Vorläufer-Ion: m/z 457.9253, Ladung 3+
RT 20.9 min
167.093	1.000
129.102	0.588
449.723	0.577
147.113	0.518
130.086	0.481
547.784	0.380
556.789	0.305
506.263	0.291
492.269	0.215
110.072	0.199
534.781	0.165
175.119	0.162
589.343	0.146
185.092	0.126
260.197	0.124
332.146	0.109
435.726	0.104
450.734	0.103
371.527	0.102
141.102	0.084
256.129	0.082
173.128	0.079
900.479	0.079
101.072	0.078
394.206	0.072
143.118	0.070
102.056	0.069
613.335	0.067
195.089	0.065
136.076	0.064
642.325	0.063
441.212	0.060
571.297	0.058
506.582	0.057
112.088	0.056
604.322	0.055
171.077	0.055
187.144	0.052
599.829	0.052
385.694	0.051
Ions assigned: 101.072 (imm(Q)); 110.072 (imm(H)); 112.088 (imm(R-NH3)); 129.102 (y1-H2O); 130.086 (y1-NH3); 147.113 (y1); 167.093 (a1); 195.089 (b1); 260.197 (y2); 332.146 (b2); 385.694 (b6++); 441.212 (b7-NH3++); 449.723 (b7++); 506.263 (b8++); 547.784 (b9-H2O++); 556.789 (b9++); 589.343 (y10++); 604.322 (b10-H2O++); 613.335 (b10++); 642.325 (b5)
ID: (cam)-HHRPGQQITLK
Certainty: 50%
Not ruled out: H(cam)HRPGQQITLK - 40%
Protein: Complement C3 (C3, Q2UVX4) | Taxon: Bos taurus

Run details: Species listed for the study: Homo sapiens and Mus musculus. The sample: strain: 4T1 (breast cancer cell line); material: exosomes from cell culture supernatant; extract: sequential ultracentrifugation, tryptic digest. The enzyme used for digestion was trypsin. How were the ions fragmented? By HCD.